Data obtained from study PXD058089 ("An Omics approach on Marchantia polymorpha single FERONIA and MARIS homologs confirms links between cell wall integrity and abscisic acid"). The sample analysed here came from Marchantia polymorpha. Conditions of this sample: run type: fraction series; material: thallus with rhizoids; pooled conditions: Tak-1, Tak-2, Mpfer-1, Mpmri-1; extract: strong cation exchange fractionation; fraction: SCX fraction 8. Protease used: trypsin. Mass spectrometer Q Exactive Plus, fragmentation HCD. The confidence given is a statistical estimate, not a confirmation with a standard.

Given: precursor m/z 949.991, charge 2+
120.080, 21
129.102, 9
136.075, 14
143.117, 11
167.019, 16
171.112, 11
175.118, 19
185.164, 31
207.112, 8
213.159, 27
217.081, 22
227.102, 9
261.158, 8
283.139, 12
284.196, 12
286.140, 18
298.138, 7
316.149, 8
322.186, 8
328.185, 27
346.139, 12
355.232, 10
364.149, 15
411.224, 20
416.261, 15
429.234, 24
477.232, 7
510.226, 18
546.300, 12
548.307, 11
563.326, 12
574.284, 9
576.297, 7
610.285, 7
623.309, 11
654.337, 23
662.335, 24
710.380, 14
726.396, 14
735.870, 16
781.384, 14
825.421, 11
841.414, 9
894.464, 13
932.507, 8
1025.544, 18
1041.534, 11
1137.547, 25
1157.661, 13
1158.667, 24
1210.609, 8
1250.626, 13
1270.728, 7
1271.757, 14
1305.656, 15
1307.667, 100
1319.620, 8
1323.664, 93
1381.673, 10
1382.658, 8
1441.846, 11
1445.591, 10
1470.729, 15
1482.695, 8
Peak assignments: 175.118 (y1); 416.261 (y4); 563.326 (y5); 825.421 (y7); 1025.544 (y9); 1210.609 (y11); 1323.664 (y12); 662.335 (y12++); 1470.729 (y13); 735.870 (y13++); 213.159 (b2); 328.185 (b3); 429.234 (b4); 576.297 (b5); 546.300 (y5-NH3); 1305.656 (y12-H2O); 411.224 (b4-H2O); 1319.620 (b12-NH3); 185.164 (a2); 548.307 (a5); 217.081 (int DT); 298.138 (int VDT-H2O); 316.149 (int VDT); 346.139 (int DTF-H2O); 364.149 (int DTF); 120.080 (imm F)
Rank 1: LVDTFP(ox)GQSIDFFGALR (prob. 70%)
Observed mass: 1897.967 Da